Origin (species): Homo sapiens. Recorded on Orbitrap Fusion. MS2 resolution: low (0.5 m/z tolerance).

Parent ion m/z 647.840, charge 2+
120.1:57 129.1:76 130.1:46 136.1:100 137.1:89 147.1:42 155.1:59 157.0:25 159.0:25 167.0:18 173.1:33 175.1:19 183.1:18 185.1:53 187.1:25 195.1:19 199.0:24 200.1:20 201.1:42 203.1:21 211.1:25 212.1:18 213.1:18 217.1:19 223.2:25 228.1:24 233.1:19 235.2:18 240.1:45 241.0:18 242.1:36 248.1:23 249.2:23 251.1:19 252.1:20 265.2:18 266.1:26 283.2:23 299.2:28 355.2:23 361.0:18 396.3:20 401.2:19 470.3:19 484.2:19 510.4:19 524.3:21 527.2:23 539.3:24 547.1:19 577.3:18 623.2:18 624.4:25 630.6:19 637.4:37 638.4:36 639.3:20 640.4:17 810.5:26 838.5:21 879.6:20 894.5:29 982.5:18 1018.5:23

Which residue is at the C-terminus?
K (lysine).

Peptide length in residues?
11 amino acid residues.

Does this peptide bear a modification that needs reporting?
Yes. Mods: a heavy SILAC label on K11.

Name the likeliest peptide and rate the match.
EQDDGILQIQK(+8.01)
How sure: 0.99
Next best: none close

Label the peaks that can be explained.
mz,ion
155.1,y1
240.1,b2-H2O
265.2,y2-H2O
266.1,y2-NH3
283.2,y2
355.2,b3-H2O
396.3,y3
524.3,y4
527.2,b5-H2O
637.4,y5

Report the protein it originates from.
Myotubularin-related protein 12 (MTMR12, Q9C0I1), residues 284 to 294.

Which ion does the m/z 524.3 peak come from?
m/z 524.3: y4, the last 4 residues (QIQK), charge 1+.

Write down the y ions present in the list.
y1, y2, y3, y4 and y5.